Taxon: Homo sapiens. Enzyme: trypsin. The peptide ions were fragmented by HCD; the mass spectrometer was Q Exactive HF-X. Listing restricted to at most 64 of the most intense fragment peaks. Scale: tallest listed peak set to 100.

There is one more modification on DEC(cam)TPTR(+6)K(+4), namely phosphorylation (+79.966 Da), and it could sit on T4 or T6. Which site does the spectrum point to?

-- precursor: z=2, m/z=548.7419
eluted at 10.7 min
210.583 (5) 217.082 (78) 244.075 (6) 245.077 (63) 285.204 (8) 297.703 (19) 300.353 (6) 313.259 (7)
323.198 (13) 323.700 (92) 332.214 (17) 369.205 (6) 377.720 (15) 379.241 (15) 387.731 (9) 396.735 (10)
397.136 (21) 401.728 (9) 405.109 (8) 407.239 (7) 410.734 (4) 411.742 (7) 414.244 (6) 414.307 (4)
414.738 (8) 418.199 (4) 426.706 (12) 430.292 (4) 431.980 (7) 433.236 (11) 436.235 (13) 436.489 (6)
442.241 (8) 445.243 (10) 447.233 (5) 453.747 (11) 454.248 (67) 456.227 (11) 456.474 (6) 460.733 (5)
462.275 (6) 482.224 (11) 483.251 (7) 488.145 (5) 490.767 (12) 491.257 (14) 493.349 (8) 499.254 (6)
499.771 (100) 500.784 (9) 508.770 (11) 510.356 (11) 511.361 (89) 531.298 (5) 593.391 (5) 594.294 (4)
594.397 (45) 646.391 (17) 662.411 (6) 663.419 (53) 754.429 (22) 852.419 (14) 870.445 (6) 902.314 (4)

On the basis of y3 at 414.307 and y4 at 511.361, the site that fits is T4, not T6. Assigned site T4: DEC(cam)T(ph)PTR(+6)K(+4).

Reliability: 0.99
Peak identities:
a2: 217.082
b2: 245.077
y5-H3PO4++: 297.703
y2: 313.259
y6-H3PO4++: 377.720
b3: 405.109
y3: 414.307
y6-NH3++: 418.199
y6++: 426.706
y7-H3PO4++: 442.241
y7-H2O++: 482.224
b4-H3PO4: 488.145
y4-H2O: 493.349
y4: 511.361
y5-H3PO4: 594.397
y6-H3PO4: 754.429